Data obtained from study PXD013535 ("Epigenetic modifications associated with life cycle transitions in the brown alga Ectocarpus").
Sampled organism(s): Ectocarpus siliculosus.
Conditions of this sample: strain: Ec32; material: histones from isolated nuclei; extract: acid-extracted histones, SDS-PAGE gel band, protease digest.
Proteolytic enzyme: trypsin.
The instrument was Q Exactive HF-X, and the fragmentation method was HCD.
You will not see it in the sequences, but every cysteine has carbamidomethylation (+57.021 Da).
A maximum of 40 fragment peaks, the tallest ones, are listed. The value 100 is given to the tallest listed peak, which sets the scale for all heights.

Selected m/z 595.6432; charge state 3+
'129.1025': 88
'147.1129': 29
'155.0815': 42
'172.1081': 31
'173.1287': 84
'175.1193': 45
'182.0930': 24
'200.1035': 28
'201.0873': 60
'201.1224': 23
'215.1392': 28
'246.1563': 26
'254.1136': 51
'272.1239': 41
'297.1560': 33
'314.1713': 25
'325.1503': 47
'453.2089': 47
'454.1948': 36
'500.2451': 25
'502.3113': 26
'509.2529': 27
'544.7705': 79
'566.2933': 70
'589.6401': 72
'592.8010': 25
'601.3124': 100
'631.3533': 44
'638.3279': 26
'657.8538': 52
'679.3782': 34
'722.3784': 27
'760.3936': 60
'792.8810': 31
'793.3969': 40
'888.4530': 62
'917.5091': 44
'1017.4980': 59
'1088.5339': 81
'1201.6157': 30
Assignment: QAAAEILAEQEEQKAR (prob. 99%)
PTMs: none; Elemental formula: C74H125N23O28; Calculated monoisotopic mass: 1783.9064 Da; Share of listed intensity explained: 74%; Bonds covered: 12 of 15; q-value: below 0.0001; From protein: NAD(P)-binding domain-containing protein (Esi_0120_0054, D7FIH3)
Annotation: 601.3124 -> y10 2+, 1088.5339 -> y9, 544.7705 -> y9 2+, 589.6401 -> parent-H2O 3+, 566.2933 -> b6-H2O, 888.4530 -> y7, 760.3936 -> y6, 201.0873 -> internal AE, 1017.4980 -> y8, 657.8538 -> y11 2+, 254.1136 -> b3-NH3, 325.1503 -> b4-NH3, 453.2089 -> b5-H2O, 175.1193 -> y1, 631.3533 -> y5, 272.1239 -> internal AAE, 454.1948 -> b5-NH3, 679.3782 -> b7-H2O, 172.1081 -> a2, 1201.6157 -> y10, 200.1035 -> b2, 722.3784 -> y12 2+, 509.2529 -> y8 2+, 246.1563 -> y2, 502.3113 -> y4, 500.2451 -> y8-H2O 2+, 592.8010 -> y10-NH3 2+, 314.1713 -> internal AEI, 182.0930 -> b2-H2O